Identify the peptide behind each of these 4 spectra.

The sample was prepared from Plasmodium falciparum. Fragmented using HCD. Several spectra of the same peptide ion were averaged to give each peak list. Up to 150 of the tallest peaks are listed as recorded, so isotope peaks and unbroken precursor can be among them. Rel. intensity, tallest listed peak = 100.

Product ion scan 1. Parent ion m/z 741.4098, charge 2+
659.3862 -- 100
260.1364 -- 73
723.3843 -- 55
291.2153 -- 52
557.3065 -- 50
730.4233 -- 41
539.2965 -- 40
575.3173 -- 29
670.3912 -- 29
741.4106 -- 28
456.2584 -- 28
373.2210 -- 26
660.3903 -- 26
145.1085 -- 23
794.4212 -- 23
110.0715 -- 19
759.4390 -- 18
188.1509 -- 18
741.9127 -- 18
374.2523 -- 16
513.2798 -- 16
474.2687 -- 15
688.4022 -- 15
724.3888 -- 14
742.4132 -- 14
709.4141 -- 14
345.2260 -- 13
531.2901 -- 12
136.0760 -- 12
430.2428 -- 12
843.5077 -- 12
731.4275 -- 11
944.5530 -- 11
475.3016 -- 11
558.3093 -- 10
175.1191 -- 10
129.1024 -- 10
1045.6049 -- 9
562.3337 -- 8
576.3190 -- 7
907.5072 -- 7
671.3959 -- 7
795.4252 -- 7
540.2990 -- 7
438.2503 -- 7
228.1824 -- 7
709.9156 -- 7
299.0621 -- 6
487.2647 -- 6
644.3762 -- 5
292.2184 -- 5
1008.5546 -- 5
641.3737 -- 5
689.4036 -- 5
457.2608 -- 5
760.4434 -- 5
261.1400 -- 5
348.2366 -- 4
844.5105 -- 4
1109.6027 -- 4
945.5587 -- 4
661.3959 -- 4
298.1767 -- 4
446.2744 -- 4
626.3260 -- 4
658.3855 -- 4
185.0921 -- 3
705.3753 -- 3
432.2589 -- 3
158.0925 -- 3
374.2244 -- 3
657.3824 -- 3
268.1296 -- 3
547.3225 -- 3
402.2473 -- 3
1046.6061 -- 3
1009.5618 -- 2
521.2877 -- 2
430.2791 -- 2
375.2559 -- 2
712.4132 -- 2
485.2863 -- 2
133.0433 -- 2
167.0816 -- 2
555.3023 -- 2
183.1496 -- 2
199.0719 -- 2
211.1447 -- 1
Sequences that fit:
1. [iTRAQ4plex]-DITTLAPSTM[Oxidation]K[iTRAQ4plex] - very strong
PTMs: an iTRAQ 4-plex tag on the N-terminus, oxidation on M10 and an iTRAQ 4-plex tag on K11 | Calculated monoisotopic mass: 1480.8051 Da | Taxon: Plasmodium falciparum
Labelled peaks:
291.2153 → y1
438.2503 → y2
539.2965 → y3
626.3260 → y4
723.3843 → y5
794.4212 → y6
907.5072 → y7
1008.5546 → y8
1109.6027 → y9
555.3023 → y9++
260.1364 → b1
373.2210 → b2
474.2687 → b3
575.3173 → b4
688.4022 → b5
759.4390 → b6
374.2523 → y2-CH4SO
475.3016 → y3-CH4SO
521.2877 → y3-H2O
562.3337 → y4-CH4SO
659.3862 → y5-CH4SO
705.3753 → y5-H2O
730.4233 → y6-CH4SO
843.5077 → y7-CH4SO
944.5530 → y8-CH4SO
1045.6049 → y9-CH4SO
456.2584 → b3-H2O
557.3065 → b4-H2O
670.3912 → b5-H2O
345.2260 → a2
446.2744 → a3
547.3225 → a4
709.4141 → parent-CH4SO++
741.4106 → parent++
167.0816 → internal PS-H2O
185.0921 → internal PS
145.1085 → cleaved tag
261.1400 → b1 M+1
292.2184 → y1 M+1
374.2244 → b2 M+1
375.2559 → y2-CH4SO M+1
457.2608 → b3-H2O M+1
540.2990 → y3 M+1
558.3093 → b4-H2O M+1
576.3190 → b4 M+1
660.3903 → y5-CH4SO M+1
661.3959 → y5-CH4SO M+2
671.3959 → b5-H2O M+1
689.4036 → b5 M+1
709.9156 → parent-CH4SO++ M+1
724.3888 → y5 M+1
731.4275 → y6-CH4SO M+1
741.9127 → parent++ M+1
742.4132 → parent++ M+2
760.4434 → b6 M+1
795.4252 → y6 M+1
844.5105 → y7-CH4SO M+1
945.5587 → y8-CH4SO M+1
1009.5618 → y8 M+1
1046.6061 → y9-CH4SO M+1

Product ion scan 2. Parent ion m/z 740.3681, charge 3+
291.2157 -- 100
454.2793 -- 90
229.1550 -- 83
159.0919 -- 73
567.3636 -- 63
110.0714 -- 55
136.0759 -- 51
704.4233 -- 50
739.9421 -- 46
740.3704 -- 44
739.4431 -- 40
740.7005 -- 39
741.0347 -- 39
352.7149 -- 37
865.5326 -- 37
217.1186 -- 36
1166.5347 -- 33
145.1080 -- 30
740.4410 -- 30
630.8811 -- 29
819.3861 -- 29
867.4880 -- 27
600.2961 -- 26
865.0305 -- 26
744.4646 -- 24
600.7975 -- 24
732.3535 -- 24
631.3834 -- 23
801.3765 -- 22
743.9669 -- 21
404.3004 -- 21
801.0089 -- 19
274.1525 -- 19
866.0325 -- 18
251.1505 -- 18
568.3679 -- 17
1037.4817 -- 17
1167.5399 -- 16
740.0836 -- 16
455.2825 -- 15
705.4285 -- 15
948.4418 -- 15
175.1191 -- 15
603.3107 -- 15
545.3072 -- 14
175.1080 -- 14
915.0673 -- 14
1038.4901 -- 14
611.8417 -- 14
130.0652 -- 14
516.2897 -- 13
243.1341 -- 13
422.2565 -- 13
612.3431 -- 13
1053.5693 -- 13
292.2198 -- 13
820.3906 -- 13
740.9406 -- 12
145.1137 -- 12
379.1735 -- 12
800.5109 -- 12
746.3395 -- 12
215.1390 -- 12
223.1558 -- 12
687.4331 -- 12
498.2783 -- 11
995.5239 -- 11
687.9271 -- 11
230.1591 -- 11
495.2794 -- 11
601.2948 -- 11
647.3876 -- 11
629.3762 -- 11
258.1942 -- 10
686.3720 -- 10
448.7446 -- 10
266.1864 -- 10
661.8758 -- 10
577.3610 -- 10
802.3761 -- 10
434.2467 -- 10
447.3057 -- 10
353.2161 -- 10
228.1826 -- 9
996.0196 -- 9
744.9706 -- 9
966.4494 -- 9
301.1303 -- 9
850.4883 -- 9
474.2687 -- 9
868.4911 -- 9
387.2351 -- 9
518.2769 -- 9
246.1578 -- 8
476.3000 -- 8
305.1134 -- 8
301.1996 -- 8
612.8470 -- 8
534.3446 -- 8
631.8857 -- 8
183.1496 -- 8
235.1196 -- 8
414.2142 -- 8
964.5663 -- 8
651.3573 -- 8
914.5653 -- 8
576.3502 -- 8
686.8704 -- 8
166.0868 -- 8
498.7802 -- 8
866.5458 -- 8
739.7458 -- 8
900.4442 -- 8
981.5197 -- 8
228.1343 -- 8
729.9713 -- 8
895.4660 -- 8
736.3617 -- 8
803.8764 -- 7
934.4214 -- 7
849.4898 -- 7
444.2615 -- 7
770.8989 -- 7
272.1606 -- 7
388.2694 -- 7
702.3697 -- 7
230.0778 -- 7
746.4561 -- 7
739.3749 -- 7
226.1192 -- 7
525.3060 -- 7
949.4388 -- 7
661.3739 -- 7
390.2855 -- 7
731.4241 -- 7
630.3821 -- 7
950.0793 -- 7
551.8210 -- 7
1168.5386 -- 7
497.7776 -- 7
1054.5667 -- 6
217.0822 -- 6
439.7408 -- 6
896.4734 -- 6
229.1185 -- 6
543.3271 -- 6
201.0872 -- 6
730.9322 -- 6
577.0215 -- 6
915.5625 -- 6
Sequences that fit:
1. [iTRAQ4plex]-ELSEESFAEWYHLYK[iTRAQ4plex] - very strong
PTMs: an iTRAQ 4-plex tag on the N-terminus and an iTRAQ 4-plex tag on K15 | Calculated monoisotopic mass: 2218.0826 Da
Labelled peaks:
291.2157 → y1
454.2793 → y2
567.3636 → y3
704.4233 → y4
352.7149 → y4++
867.4880 → y5
434.2467 → y5++
1053.5693 → y6
274.1525 → b1
387.2351 → b2
474.2687 → b3
603.3107 → b4
732.3535 → b5
819.3861 → b6
966.4494 → b7
1166.5347 → b9
801.3765 → b6-H2O
948.4418 → b7-H2O
246.1578 → a1
740.3704 → parent+++
201.0872 → internal AE
217.0822 → internal SE
223.1558 → internal HL-CO
251.1505 → internal HL
301.1303 → internal YH
414.2142 → internal YHL
600.2961 → internal WYHL
110.0714 → imm H
136.0759 → imm Y
159.0919 → imm W
145.1080 → cleaved tag
292.2198 → y1 M+1
353.2161 → y4++ M+1
455.2825 → y2 M+1
568.3679 → y3 M+1
601.2948 → internal WYHL M+1
705.4285 → y4 M+1
740.7005 → parent+++ M+1
741.0347 → parent+++ M+2
802.3761 → b6-H2O M+1
820.3906 → b6 M+1
868.4911 → y5 M+1
949.4388 → b7-H2O M+1
1054.5667 → y6 M+1
1167.5399 → b9 M+1
1168.5386 → b9 M+2

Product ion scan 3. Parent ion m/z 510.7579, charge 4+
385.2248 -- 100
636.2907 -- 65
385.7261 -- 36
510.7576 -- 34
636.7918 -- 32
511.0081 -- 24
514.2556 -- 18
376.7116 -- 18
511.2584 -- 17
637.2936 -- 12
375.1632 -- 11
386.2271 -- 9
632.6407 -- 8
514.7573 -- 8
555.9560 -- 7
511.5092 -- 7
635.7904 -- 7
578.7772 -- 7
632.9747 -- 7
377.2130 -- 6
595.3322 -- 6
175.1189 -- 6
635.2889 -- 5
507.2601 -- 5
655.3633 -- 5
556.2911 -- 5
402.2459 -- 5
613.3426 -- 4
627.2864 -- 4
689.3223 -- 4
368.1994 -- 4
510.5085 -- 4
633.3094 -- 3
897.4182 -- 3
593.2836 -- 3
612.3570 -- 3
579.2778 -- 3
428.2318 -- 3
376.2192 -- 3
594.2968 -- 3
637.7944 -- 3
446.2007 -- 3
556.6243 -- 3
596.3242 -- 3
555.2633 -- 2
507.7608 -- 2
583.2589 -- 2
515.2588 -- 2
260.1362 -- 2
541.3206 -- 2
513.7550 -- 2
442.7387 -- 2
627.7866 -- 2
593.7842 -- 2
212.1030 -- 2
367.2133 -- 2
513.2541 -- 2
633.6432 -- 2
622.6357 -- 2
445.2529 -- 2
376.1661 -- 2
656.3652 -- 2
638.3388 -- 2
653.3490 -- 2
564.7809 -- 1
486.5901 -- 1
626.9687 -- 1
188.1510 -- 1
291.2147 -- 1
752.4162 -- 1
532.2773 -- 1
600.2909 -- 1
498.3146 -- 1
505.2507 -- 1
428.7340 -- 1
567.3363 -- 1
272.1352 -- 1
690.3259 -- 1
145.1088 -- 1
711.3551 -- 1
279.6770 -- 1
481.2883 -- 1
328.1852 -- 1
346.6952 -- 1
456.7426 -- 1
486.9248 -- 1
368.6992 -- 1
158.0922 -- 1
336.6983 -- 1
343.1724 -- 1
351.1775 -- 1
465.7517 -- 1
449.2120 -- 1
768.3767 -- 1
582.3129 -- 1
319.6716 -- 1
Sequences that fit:
1. [iTRAQ4plex]-DDAHK[iTRAQ4plex]GDEDPNRLNR - very strong
PTMs: an iTRAQ 4-plex tag on the N-terminus and an iTRAQ 4-plex tag on K5 | Calculated monoisotopic mass: 2039.0024 Da
Labelled peaks:
175.1189 → y1
402.2459 → y3
279.6770 → y4++
336.6983 → y5++
385.2248 → y6++
442.7387 → y7++
507.2601 → y8++
593.2836 → y10++
486.5901 → y11+++
532.2773 → y12+++
555.9560 → y13+++
594.2968 → y14+++
260.1362 → b1
375.1632 → b2
446.2007 → b3
583.2589 → b4
428.2318 → b5++
456.7426 → b6++
514.2556 → b7++
343.1724 → b7+++
578.7772 → b8++
636.2907 → b9++
622.6357 → b14+++
158.0922 → y1-NH3
272.1352 → y2-NH3
541.3206 → y4-NH3
655.3633 → y5-NH3
328.1852 → y5-NH3++
752.4162 → y6-NH3
376.7116 → y6-NH3++
505.2507 → b7-H2O++
627.2864 → b9-H2O++
555.2633 → a4
510.7576 → parent++++
212.1030 → internal PN
368.1994 → internal PNR
445.2529 → internal K[iTRAQ4plex]GD
481.2883 → internal PNRL
582.3129 → internal HK[iTRAQ4plex]GD
595.3322 → internal PNRLN
596.3242 → internal DAHK[iTRAQ4plex]
145.1088 → cleaved tag
376.1661 → b2 M+1
377.2130 → y6-NH3++ M+1
385.7261 → y6++ M+1
386.2271 → y6++ M+2
428.7340 → b5++ M+1
486.9248 → y11+++ M+1
507.7608 → y8++ M+1
511.0081 → parent++++ M+1
511.2584 → parent++++ M+2
511.5092 → parent++++ M+3
514.7573 → b7++ M+1
515.2588 → b7++ M+2
556.2911 → y13+++ M+1
556.6243 → y13+++ M+2
579.2778 → b8++ M+1
593.7842 → y10++ M+1
627.7866 → b9-H2O++ M+1
636.7918 → b9++ M+1
637.2936 → b9++ M+2
637.7944 → b9++ M+3
656.3652 → y5-NH3 M+1

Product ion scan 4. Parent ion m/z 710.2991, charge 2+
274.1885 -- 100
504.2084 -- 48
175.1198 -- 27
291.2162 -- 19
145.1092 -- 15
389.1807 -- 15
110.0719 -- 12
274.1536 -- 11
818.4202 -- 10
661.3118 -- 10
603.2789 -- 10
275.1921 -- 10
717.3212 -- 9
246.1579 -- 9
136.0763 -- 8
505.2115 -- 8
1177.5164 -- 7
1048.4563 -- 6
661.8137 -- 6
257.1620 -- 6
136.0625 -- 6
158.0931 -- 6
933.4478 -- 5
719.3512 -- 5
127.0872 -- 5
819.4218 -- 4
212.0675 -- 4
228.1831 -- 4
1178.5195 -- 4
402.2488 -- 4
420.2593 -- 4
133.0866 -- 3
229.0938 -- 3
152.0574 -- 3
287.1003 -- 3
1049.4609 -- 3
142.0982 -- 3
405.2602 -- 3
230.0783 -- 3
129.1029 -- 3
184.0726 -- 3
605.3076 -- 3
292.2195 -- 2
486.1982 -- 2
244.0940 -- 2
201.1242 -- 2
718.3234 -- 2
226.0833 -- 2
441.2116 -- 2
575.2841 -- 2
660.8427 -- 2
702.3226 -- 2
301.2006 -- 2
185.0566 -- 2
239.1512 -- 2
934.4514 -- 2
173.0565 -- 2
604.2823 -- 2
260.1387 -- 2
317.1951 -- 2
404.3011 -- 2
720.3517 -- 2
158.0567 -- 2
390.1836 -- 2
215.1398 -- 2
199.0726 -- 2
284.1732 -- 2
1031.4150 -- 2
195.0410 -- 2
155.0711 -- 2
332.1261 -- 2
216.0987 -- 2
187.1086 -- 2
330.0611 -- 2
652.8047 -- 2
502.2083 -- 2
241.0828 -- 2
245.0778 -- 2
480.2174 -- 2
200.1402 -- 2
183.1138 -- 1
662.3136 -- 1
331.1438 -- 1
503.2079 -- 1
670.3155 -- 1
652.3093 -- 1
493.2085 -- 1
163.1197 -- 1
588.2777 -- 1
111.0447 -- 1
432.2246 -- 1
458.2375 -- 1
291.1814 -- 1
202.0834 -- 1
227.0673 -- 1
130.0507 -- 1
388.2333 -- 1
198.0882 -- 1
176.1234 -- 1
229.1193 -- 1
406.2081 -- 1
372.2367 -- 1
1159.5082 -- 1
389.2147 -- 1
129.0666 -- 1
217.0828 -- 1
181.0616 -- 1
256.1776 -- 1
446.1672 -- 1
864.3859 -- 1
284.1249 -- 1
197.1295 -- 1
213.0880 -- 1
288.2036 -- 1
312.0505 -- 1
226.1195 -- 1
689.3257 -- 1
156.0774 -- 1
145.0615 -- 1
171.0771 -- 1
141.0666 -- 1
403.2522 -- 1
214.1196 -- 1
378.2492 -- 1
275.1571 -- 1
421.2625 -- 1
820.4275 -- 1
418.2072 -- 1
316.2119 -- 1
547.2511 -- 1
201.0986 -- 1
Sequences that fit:
1. [iTRAQ4plex]-EDDVNFS[Phospho]DVR - very strong
PTMs: an iTRAQ 4-plex tag on the N-terminus and phosphorylation on S7 | Calculated monoisotopic mass: 1418.5837 Da | Taxon: Plasmodium falciparum
Labelled peaks:
175.1198 → y1
274.1885 → y2
389.2147 → y3
274.1536 → b1
389.1807 → b2
504.2084 → b3
603.2789 → b4
717.3212 → b5
864.3859 → b6
158.0931 → y1-NH3
256.1776 → y2-H2O
257.1620 → y2-NH3
458.2375 → y4-H3PO4
605.3076 → y5-H3PO4
719.3512 → y6-H3PO4
818.4202 → y7-H3PO4
933.4478 → y8-H3PO4
486.1982 → b3-H2O
246.1579 → a1
575.2841 → a4
689.3257 → a5
661.3118 → parent-H3PO4++
214.1196 → internal VN
145.1092 → cleaved tag
176.1234 → y1 M+1
275.1571 → b1 M+1
275.1921 → y2 M+1
390.1836 → b2 M+1
505.2115 → b3 M+1
604.2823 → b4 M+1
661.8137 → parent-H3PO4++ M+1
662.3136 → parent-H3PO4++ M+2
718.3234 → b5 M+1
720.3517 → y6-H3PO4 M+1
819.4218 → y7-H3PO4 M+1
820.4275 → y7-H3PO4 M+2
934.4514 → y8-H3PO4 M+1